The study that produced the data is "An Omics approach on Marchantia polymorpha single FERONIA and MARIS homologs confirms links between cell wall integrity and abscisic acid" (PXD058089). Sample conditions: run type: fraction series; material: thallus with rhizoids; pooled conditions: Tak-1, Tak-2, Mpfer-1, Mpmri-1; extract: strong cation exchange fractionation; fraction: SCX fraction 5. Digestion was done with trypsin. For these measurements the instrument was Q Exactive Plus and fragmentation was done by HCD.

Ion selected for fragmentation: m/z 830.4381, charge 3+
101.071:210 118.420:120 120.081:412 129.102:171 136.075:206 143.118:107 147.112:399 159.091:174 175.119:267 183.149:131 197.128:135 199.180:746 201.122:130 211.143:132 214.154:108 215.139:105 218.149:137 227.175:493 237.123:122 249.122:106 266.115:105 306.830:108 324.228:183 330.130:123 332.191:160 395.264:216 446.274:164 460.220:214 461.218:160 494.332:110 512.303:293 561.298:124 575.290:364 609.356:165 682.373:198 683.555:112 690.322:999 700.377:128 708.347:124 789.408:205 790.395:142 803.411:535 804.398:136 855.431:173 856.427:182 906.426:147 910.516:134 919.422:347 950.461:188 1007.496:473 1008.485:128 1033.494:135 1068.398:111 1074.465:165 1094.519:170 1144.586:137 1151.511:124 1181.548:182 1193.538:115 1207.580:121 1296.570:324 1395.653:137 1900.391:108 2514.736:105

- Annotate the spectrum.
  147.112 → y1 +K
218.149 → y2 +A
332.191 → y3 +N
575.290 → y5 +GW
690.322 → y6 +N(deam)
803.411 → y7 +I
950.461 → y8 +F
1007.496 → y9 +G
1094.519 → y10 +S
1181.548 → y11 +S
1296.570 → y12 +D
1395.653 → y13 +V
790.395 → y15^2 +LA
227.175 → b2 +LI
700.377 → b7
910.516 → b9 +PI
129.102 → y1-H2O
201.122 → y2-NH3
1008.485 → y20-NH3^2
682.373 → b7-H2O
199.180 → a2
183.149 → internal PI-CO
211.143 → internal PI
324.228 → internal PIL
395.264 → internal APIL
494.332 → internal PILAV
609.356 → internal PILAVD
120.081 → imm F
159.091 → imm W

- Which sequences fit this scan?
  LIETATAPILAVDSSGFIN(deam)GWNAK (confident, 99%)

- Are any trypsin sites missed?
  There are none.